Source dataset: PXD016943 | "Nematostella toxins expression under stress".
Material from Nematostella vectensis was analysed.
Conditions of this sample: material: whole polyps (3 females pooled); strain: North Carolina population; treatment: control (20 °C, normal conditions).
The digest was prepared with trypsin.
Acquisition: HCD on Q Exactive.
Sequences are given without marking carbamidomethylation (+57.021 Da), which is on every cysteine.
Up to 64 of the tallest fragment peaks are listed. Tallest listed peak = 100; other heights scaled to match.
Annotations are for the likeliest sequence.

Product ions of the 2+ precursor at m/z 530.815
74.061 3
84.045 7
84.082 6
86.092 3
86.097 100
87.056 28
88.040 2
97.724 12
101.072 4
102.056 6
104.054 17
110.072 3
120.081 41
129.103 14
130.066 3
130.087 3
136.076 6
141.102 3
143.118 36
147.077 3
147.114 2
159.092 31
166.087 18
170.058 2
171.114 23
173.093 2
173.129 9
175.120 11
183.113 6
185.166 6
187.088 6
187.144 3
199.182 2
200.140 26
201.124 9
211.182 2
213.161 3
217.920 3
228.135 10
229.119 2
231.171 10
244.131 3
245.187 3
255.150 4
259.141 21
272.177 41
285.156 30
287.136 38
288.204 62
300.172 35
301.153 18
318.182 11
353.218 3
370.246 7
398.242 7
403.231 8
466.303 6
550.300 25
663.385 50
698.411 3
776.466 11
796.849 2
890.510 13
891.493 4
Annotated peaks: 86.097 = immonium L/I, 87.056 = immonium N, 88.040 = immonium D, 120.081 = immonium F, 143.118 = a2, 171.114 = b2, 175.120 = y1, 200.140 = int LN-CO, 201.124 = int DI-CO, 228.135 = int LN, 229.119 = int DI, 285.156 = b3, 288.204 = y2, 370.246 = a4, 398.242 = b4, 403.231 = y3, 550.300 = y4, 663.385 = y5, 776.466 = y6, 890.510 = y7
Top hit: GLNILFDIR (almost certain)
PTMs: none
Molecular formula: C49H81N13O13
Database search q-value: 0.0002
Protein match: Uncharacterized protein (NEMVEDRAFT_v1g222026, A7T405)
Protein positions: 449-457
Residues whose order the peaks leave open: G1-L2